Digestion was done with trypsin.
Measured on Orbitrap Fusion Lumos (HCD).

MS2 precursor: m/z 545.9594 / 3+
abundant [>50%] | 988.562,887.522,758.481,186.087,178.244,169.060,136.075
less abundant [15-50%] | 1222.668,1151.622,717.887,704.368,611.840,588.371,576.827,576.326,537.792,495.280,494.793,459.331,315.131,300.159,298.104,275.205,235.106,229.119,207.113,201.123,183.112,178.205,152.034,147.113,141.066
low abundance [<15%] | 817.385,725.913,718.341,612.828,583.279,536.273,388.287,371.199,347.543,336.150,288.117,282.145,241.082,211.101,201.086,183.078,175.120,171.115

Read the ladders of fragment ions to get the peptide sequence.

Precursor neutral mass is 1634.856 Da (m/z 545.9594, charge state 3+).

Stepping through the y ions from the C-terminus, beginning from water plus a proton (19.018):
y1 147.113: +128.095 = K
y2 275.205: +128.092 = K
y3 388.287: +113.082 = L/I
y4 459.331: +71.044 = A
y5 588.371: +129.040 = E
y7 758.481: +170.110 = possibly A + V, or G + L/I
y8 887.522: +129.041 = E
y9 988.562: +101.040 = T
y10 1151.622: +163.060 = Y
y11 1222.668: +71.046 = A
End of the y ladder to MH+: 413.20 = a gap, not read here

The b-ion series, read from the N-terminus, with a start of 1.007 (one proton):
b2 186.087: +185.080 = possibly A + N, or G + Q
b3 315.131: +129.044 = E

Between the cleavages of b 315.131 and y 1222.668, by the precursor mass: 99.07 = V

Partial sequence: [185.080]EVAYTE[170.110]EALKK. Mass does not tell L from I, so L stands for either.

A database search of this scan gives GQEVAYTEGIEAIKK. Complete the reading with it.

185.080: GQ, 185.080 by calculation
170.110: GI, 170.106 by calculation
The whole peptide comes to 1634.852 Da, against 1634.856 measured.

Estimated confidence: confident, 99%
Peaks accounted for:
Imm-Y: 136.075
y1: 147.113
b2-NH3: 169.060
internal VA: 171.115
internal EA-H2O: 183.078
b2: 186.087
internal EA: 201.086
internal EV-CO: 201.123
internal AY-CO: 207.113
internal EV: 229.119
internal AY: 235.106
y2: 275.205
internal TEG: 288.117
b3-NH3: 298.104
b3: 315.131
y3: 388.287
y4: 459.331
y9^2: 494.793
y10^2: 576.326
y10^2+i: 576.827
y5: 588.371
y11^2: 611.840
y7: 758.481
y8: 887.522
y9: 988.562
y10: 1151.622
y11: 1222.668